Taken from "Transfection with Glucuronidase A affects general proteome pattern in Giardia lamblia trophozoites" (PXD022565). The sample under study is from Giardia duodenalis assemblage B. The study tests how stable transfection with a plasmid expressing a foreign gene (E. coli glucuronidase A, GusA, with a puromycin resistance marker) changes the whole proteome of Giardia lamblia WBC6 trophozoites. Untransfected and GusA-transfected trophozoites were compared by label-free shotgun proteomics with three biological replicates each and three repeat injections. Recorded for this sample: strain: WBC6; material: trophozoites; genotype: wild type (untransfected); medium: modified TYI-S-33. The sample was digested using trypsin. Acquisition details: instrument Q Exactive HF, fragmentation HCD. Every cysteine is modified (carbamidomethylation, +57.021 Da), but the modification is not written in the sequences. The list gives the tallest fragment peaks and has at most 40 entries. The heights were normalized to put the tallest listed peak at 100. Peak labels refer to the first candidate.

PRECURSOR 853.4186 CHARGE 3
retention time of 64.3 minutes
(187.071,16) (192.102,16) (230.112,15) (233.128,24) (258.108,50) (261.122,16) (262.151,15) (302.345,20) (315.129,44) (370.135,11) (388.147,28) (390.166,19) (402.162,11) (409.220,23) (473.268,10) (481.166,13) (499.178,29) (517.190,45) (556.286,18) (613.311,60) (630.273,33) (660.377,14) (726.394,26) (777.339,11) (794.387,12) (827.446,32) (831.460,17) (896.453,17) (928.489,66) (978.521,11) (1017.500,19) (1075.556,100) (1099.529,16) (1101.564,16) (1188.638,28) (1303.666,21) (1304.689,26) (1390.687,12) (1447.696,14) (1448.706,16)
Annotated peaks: 794.387: y6 | 1101.564: y9 | 1448.706: y12 | 896.453: y15^2 | 1017.500: y17^2 | 1099.529: b19^2
Top candidate: YTPYEITLEEAFGHLNATFWR (0.90)
Mods: none
Formula: C121H168N28O34
Monoisotopic mass: 2557.2278 Da
Backbone bonds with an ion: 6 of 20
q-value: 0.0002
Residues whose order the peaks leave open: Y1-Y4, E5-I6, T7-E9, E10-F12, G13-L15, N16-F19, W20-R21